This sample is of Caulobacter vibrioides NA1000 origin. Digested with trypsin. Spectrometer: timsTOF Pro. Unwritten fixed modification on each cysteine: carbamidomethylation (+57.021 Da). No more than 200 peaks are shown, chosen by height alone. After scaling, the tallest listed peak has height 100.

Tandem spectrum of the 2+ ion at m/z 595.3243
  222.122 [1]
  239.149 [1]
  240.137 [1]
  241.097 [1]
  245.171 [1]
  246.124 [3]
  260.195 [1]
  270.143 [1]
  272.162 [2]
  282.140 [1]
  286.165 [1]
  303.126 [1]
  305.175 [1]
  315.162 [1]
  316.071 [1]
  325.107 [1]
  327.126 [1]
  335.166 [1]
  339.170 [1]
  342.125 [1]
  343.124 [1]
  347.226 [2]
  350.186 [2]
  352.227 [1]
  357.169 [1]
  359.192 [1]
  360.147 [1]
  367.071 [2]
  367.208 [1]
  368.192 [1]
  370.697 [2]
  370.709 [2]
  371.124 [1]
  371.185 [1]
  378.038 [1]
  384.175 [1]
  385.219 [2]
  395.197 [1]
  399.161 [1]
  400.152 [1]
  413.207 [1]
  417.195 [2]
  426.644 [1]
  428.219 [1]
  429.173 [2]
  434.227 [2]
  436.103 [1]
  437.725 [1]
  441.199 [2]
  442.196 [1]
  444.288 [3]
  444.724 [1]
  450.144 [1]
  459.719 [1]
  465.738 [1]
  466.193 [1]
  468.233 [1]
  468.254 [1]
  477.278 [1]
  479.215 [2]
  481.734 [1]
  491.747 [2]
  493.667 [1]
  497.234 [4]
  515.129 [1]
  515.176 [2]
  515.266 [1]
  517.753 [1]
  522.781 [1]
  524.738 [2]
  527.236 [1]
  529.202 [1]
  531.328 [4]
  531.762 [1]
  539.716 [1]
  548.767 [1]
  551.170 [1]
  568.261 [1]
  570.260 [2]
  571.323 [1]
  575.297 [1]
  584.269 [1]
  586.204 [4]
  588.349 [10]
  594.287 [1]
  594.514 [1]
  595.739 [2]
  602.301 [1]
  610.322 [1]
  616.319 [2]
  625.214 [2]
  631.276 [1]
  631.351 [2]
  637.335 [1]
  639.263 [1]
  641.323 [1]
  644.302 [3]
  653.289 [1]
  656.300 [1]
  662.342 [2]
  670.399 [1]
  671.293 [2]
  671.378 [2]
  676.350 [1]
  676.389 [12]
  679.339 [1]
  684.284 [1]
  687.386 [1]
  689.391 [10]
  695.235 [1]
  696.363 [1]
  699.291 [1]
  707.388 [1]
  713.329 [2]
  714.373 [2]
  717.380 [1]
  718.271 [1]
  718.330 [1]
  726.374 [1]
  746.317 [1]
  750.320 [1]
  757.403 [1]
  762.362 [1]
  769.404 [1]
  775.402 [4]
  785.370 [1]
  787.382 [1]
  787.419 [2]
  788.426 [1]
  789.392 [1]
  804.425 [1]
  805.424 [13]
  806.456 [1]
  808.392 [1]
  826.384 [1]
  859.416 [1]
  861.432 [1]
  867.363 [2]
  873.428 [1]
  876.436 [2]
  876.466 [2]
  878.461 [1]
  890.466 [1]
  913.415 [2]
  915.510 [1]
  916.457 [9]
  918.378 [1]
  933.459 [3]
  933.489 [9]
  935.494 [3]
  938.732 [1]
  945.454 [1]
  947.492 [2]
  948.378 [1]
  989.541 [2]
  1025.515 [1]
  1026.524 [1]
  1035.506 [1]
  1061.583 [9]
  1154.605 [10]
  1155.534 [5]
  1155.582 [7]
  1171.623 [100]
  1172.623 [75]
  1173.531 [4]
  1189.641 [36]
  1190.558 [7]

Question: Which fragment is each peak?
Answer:
y2 +LK	260.195
y3 +S	347.226
y6 +SIE	676.389
y7 +E	805.424
y8 +Q	933.489
y9 +K	1061.583
b3 +QKQ	385.219
b6 +ESI	714.373
b8 2+ +ES	465.738
y7-H2O	787.419
y8-NH3	916.457
y9-NH3 2+	522.781
b2-H2O	239.149
b2-NH3	240.137
b3-H2O	367.208
b3-NH3	368.192
b4-NH3	497.234
b5-NH3	584.269
b6-H2O	696.363
b7-NH3	826.384
b7-H2O 2+	413.207
b8-NH3	913.415
b9-H2O	1025.515
prec	1189.641
y7-H2O isotope	788.426
b9-H2O isotope	1026.524

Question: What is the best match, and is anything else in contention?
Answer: QKQESIESLK
P(correct): 99%

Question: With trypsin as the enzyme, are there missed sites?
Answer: Count: 1. Location: after K2.